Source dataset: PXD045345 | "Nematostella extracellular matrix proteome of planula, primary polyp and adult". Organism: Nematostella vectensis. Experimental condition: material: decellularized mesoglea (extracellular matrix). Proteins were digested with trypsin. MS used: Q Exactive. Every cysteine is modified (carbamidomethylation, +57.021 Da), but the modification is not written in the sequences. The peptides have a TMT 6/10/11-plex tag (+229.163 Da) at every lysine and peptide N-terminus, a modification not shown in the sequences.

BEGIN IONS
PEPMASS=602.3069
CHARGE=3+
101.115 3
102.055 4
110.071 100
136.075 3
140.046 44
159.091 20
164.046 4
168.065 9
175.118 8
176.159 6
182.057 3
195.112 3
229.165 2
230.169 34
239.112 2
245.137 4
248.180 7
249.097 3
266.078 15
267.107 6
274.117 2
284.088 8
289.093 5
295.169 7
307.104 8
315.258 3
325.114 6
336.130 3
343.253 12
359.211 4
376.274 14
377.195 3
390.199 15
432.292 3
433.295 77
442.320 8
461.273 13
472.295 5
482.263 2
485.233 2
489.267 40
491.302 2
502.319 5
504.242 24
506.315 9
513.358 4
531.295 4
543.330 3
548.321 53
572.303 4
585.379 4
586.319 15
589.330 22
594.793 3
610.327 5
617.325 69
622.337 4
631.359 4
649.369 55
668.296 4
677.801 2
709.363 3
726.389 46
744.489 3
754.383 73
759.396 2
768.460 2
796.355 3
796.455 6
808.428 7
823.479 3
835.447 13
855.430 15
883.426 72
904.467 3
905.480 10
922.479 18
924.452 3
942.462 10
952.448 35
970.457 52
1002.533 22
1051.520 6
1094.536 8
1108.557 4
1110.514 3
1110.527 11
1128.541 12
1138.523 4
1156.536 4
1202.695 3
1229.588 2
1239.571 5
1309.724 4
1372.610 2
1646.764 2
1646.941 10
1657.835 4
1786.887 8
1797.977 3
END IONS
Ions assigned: 102.055: E immonium, 110.071: H immonium, 159.091: W immonium, 230.169: tag ion, 239.112: int HE-CO, 249.097: int HE-H2O, 267.107: int HE, 274.117: int SW, 376.274: y1, 390.199: b1, 433.295: y2, 504.242: b2, 531.295: y3-NH3, 548.321: y3, 589.330: a3, 594.793: y8^2+, 617.325: b3, 631.359: y4-H2O, 649.369: y4, 677.801: b9-H2O^2+, 726.389: a4, 754.383: b4, 835.447: y5, 855.430: a5, 883.426: b5, 904.467: y6-H2O, 922.479: y6, 942.462: a6, 952.448: b6-H2O, 970.457: b6, 1051.520: y7, 1128.541: a7, 1138.523: b7-H2O, 1156.536: b7, 1239.571: b8-H2O, 1372.610: b9
What it could be: {"CNIHESWTN[Deamidated]GK": "99%"}
PTMs: deamidation on N9
Formula: C72[13C]8H123N19[15N]2O24S
Calculated monoisotopic mass: 1803.8980 Da
Intensity explained: 67%
Backbone bonds with an ion: 10 of 10
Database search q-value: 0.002
Measured neutral mass: 1803.899 Da